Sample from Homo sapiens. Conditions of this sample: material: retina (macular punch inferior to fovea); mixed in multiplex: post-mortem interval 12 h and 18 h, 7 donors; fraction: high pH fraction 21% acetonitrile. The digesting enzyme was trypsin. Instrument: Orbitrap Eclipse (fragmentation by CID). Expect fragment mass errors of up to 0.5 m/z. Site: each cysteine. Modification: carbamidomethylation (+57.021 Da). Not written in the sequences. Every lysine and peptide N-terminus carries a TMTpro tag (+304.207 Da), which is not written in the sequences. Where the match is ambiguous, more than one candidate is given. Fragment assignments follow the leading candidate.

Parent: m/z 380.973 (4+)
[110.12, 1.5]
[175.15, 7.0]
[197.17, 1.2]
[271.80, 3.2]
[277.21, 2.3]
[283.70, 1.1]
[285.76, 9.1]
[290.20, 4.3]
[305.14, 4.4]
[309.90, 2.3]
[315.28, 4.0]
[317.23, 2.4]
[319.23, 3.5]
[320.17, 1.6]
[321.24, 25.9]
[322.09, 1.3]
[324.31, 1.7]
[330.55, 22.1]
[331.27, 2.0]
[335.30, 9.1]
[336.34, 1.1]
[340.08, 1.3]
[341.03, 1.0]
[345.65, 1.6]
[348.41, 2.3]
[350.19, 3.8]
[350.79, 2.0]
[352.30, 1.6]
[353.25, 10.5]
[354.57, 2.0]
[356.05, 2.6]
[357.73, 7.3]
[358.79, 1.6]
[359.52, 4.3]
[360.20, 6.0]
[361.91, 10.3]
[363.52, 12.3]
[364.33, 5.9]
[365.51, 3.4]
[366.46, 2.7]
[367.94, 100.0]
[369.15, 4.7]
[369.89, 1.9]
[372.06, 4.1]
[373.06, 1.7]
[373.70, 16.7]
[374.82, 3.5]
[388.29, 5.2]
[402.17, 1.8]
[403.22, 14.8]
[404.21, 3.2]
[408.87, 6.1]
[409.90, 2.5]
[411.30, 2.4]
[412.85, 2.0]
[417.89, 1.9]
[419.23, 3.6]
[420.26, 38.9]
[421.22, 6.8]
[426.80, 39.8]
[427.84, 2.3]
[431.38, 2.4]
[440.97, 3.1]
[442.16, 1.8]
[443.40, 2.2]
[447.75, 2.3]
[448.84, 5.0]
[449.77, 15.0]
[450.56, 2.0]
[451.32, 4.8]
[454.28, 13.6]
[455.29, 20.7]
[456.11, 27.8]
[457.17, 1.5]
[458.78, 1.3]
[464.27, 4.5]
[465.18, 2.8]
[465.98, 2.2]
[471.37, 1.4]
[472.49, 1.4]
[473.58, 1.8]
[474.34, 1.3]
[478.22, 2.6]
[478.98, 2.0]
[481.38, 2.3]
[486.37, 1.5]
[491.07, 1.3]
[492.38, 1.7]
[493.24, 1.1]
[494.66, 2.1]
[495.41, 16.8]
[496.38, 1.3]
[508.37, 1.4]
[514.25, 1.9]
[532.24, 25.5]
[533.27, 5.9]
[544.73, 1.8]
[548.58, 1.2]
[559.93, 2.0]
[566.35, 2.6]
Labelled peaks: y(1) 175.15, y(2) 290.20, y(3) 403.22, y(4) 532.24, y(5)++ 335.30, y(6)+++ 367.94, b(1) 420.26, b(2)++ 426.80, b(3)++ 495.41, b(4)+++ 373.70, b(6)+++ 449.77, y(3) M+1 404.21, b(1) M+1 421.22, y(4) M+1 533.27
Putative peptide: DKHEIDR, probable
PTMs: only the fixed ones | Elemental formula: C53[13C]14H111N15[15N]4O20 | Calculated mass: 1519.8604 Da | Matched intensity: 47% | Bond coverage: 6 of 6 | Precursor neutral mass: 1519.863 Da | Residues whose order the peaks leave open: none